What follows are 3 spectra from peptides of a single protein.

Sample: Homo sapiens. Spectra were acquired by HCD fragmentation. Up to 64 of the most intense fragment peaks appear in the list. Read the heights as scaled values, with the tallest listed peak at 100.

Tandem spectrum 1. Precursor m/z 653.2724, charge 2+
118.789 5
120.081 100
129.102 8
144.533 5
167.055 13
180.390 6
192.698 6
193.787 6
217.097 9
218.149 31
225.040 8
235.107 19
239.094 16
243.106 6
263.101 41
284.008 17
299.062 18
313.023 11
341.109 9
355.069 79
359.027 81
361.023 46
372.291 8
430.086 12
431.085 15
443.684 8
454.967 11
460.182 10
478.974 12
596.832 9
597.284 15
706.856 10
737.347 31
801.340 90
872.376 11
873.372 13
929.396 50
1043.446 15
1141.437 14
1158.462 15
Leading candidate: FDNGAGM[Oxidation]SYEAK (99%)
Peaks accounted for: 218.149: y2 | 597.284: y5 | 801.340: y7 | 872.376: y8 | 929.396: y9 | 1043.446: y10 | 1158.462: y11 | 263.101: b2 | 129.102: y1-H2O | 737.347: y7-CH4SO | 235.107: a2 | 243.106: int. NGA | 120.081: imm F

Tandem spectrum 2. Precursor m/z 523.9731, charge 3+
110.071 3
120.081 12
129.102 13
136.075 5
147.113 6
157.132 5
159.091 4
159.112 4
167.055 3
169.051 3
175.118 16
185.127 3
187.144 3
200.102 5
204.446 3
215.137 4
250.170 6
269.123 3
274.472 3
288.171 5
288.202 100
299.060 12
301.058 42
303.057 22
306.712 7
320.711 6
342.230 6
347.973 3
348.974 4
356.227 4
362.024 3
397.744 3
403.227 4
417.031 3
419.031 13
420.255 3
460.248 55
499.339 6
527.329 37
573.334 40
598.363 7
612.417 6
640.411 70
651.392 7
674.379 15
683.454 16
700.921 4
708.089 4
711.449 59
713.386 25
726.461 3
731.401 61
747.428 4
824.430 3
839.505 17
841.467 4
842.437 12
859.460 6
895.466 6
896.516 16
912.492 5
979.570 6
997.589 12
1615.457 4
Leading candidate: ALRSVLAQGTLGDLR (99%)
Peaks accounted for: 175.118: y1 | 288.202: y2 | 403.227: y3 | 460.248: y4 | 573.334: y5 | 674.379: y6 | 731.401: y7 | 859.460: y8 | 185.127: b2 | 527.329: b5 | 640.411: b6 | 320.711: b6^2+ | 711.449: b7 | 356.227: b7^2+ | 839.505: b8 | 420.255: b8^2+ | 896.516: b9 | 713.386: y7-H2O | 842.437: y8-NH3 | 912.492: y9-H2O | 979.570: b10-H2O | 157.132: a2 | 612.417: a6 | 683.454: a7 | 187.144: int. TL-CO | 200.102: int. AQ | 215.137: int. TL

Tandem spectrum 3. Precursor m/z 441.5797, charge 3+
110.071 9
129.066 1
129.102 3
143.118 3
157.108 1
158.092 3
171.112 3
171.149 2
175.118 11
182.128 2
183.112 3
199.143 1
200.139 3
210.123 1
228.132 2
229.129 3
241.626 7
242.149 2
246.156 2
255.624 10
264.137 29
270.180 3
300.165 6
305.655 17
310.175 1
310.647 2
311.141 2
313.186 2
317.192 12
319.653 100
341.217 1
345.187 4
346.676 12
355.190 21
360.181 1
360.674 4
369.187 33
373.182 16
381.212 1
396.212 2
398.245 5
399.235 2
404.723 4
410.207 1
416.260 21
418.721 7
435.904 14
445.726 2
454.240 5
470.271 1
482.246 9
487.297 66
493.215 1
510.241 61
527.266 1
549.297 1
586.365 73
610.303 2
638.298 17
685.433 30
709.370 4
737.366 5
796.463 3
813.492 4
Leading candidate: RSEHQVVAVAAR (99%)
Peaks accounted for: 175.118: y1 | 246.156: y2 | 317.192: y3 | 416.260: y4 | 487.297: y5 | 586.365: y6 | 685.433: y7 | 813.492: y8 | 373.182: b3 | 510.241: b4 | 255.624: b4^2+ | 638.298: b5 | 319.653: b5^2+ | 737.366: b6 | 369.187: b6^2+ | 418.721: b7^2+ | 454.240: b8^2+ | 157.108: y1-H2O | 158.092: y1-NH3 | 229.129: y2-NH3 | 300.165: y3-NH3 | 399.235: y4-NH3 | 470.271: y5-NH3 | 796.463: y8-NH3 | 493.215: b4-NH3 | 310.647: b5-H2O^2+ | 311.141: b5-NH3^2+ | 360.181: b6-H2O^2+ | 360.674: b6-NH3^2+ | 410.207: b7-NH3^2+ | 445.726: b8-NH3^2+ | 345.187: a3 | 482.246: a4 | 610.303: a5 | 709.370: a6 | 435.904: precursor-NH3^3+ | 143.118: int. VA-CO | 171.112: int. VA | 171.149: int. VV-CO | 199.143: int. VV | 200.139: int. QV-CO | 228.132: int. QV | 242.149: int. AVA | 270.180: int. VVA | 313.186: int. AVAA | 341.217: int. VAVA | 110.071: imm H

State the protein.
Trans-1,2-dihydrobenzene-1,2-diol dehydrogenase (DHDH, Q9UQ10).

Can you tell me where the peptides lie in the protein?
RSEHQVVAVAAR (26-37), ALRSVLAQGTLGDLR (134-148), FDNGAGMSYEAK (279-290).

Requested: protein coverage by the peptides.
39 of 334 residues (12%).